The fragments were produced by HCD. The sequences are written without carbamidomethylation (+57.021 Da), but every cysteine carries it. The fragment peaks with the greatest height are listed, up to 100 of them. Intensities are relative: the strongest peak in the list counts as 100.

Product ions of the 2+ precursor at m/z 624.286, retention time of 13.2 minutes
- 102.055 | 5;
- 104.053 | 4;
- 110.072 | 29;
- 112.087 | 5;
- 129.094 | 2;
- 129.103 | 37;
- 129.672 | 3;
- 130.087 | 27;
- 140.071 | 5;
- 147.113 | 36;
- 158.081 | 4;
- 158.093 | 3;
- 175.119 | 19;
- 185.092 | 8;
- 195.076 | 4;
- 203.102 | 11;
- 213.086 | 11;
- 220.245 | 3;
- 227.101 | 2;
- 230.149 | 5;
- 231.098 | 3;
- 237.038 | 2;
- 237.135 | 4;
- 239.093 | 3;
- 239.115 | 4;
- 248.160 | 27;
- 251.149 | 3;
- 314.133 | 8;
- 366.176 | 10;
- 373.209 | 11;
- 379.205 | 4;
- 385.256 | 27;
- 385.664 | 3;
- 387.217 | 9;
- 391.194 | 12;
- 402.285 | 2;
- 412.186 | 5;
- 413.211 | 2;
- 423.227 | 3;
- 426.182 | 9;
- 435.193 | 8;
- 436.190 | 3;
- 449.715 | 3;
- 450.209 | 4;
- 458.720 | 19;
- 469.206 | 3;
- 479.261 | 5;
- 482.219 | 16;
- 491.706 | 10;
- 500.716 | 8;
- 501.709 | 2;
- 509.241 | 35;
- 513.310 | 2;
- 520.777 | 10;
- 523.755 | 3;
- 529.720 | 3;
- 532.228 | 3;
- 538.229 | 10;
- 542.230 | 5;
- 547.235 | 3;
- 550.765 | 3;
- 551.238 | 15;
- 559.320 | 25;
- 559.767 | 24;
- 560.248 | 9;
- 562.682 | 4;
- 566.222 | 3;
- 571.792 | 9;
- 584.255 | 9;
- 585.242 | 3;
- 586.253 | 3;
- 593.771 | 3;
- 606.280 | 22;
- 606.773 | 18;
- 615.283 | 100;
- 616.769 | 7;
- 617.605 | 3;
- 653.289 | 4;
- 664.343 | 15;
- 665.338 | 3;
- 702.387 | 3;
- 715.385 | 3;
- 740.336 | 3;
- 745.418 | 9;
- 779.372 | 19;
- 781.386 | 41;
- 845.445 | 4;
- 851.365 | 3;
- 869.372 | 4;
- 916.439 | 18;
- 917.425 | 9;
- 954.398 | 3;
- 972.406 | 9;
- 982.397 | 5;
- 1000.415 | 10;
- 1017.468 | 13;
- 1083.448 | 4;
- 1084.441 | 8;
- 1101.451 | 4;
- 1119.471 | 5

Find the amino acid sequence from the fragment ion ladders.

Converting the precursor at m/z 624.286 (2+) to neutral mass gives 1246.557 Da.

y ions in order from the C-terminus, measured from water plus a proton (19.018):
y1 147.113: +128.095 = K
y2 248.160: +101.047 = T
y3 379.205: +131.045 = M
y5 664.343: +285.138 = a gap that could be E + R, or V + W
y6 779.372: +115.029 = D
y7 916.439: +137.067 = H
y8 1017.468: +101.029 = T
Last y -> MH+ (whole peptide): 230.10 = a gap that could be E + T, or M + V

From the N-terminus, the b series, with one proton (1.007) as its origin:
b2 231.098: +230.091 = a gap that could be E + T, or M + V
b4 469.206: +238.108 = a gap that could be H + T
b6 740.336: +271.130 = a gap that could be D + R
b7 869.372: +129.036 = E
b8 1000.415: +131.043 = M
b9 1101.451: +101.036 = T
Difference between MH+ less water and the last b ion: 128.10 = K

Joining the ladders at b 740.336 and y 664.343: 156.11 = R

So far the sequence reads {230.091}THDREMTK, with masses in place of the unread parts.

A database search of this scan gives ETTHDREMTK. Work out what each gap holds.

230.091 = ET (calculated 230.090)
The peptide's calculated mass is 1246.561 Da.

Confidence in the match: 0.99
Peak annotations: 102.055 is a1; 104.053 is imm M; 110.072 is imm H; 112.087 is imm R-17; 129.103 is y1-18; 130.087 is y1-17; 147.113 is y1; 203.102 is a2; 213.086 is b2-18; 230.149 is y2-18; 231.098 is b2; 239.115 is int TH; 248.160 is y2; 314.133 is b3-18; 379.205 is y3; 426.182 is b7-18(2+); 435.193 is b7(2+); 449.715 is y7-18(2+); 450.209 is y7-17(2+); 458.720 is y7(2+); 469.206 is b4; 491.706 is b8-18(2+); 500.716 is b8(2+); 509.241 is y8(2+); 542.230 is b9-18(2+); 550.765 is y9-18(2+); 551.238 is b9(2+); 559.767 is y9(2+); 566.222 is b5-18; 615.283 is precursor-18(2+); 664.343 is y5; 740.336 is b6; 779.372 is y6; 851.365 is b7-18; 869.372 is b7; 916.439 is y7; 982.397 is b8-18; 1000.415 is b8; 1017.468 is y8; 1083.448 is b9-18; 1084.441 is b9-17; 1101.451 is b9